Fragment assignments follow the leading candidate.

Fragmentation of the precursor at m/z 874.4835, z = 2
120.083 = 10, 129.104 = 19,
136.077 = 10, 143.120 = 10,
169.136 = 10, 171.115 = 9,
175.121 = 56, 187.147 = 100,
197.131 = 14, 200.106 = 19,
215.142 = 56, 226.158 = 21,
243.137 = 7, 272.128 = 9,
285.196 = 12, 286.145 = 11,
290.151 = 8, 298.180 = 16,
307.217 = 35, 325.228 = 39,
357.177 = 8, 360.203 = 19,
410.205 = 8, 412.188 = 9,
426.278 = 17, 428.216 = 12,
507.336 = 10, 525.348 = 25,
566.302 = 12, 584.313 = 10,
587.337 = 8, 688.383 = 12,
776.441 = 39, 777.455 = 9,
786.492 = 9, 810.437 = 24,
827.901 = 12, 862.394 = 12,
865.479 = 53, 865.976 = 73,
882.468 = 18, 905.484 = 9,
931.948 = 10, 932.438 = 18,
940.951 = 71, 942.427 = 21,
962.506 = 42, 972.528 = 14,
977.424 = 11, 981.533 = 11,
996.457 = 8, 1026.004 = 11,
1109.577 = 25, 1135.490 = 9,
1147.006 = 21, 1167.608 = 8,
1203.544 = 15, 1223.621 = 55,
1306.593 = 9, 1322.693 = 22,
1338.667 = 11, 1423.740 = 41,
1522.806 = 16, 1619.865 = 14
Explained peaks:
y1+	175.121
y2+	290.151
y4+	566.302
y6+	776.441
y7+	905.484
y8+	962.506
y9+	1109.577
y10+	1223.621
y11+	1322.693
y12+	1423.740
y13+	1522.806
y14+	1619.865
y14++	810.437
b2+	226.158
b3+	325.228
b4+	426.278
b5+	525.348
b9+	972.528
b3-H2O+	307.217
b5-H2O+	507.336
prec-H2O++	865.479
prec-NH3++	865.976
PV-CO internal	169.136
PV internal	197.131
PVT internal	298.180
imm F	120.083
imm Y	136.077
Peptide: KPVTVNFGEPIYIDR
How sure: 0.99
Error: +12.6 ppm
Backbone bonds with an ion: 12 of 14

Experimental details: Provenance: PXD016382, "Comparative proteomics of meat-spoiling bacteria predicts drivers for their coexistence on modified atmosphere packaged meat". Sample conditions: material: bacterial cells; medium: meat simulation medium; time: exponential growth phase. The proteins underwent trypsin digestion. Which instrument and fragmentation? Q Exactive HF-X and HCD.